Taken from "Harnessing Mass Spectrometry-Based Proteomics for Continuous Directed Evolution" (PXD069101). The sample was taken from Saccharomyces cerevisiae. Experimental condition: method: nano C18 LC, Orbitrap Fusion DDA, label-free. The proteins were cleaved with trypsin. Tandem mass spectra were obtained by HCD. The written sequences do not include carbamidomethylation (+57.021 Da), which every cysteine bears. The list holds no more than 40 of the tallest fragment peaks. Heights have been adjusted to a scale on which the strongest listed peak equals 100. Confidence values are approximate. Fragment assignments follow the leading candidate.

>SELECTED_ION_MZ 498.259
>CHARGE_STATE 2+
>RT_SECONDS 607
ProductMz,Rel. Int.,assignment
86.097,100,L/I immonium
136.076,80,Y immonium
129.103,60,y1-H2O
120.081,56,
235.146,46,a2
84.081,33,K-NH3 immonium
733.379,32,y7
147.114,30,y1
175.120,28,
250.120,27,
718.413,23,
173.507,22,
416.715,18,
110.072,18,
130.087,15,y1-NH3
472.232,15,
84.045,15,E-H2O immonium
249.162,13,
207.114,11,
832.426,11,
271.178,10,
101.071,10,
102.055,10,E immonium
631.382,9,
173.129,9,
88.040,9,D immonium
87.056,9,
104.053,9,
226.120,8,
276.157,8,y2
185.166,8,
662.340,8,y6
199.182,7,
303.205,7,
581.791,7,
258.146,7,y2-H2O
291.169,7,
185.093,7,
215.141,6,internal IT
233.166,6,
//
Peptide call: YVAGITDEK (99%)
Modified residues: none
Molecular formula: C44H70N10O16
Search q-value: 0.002
Source protein: Farnesyl pyrophosphate synthase (ERG20, P08524)
Taxon: Saccharomyces cerevisiae
Precursor neutral mass: 994.503 Da
Termini: one end was not made by the enzyme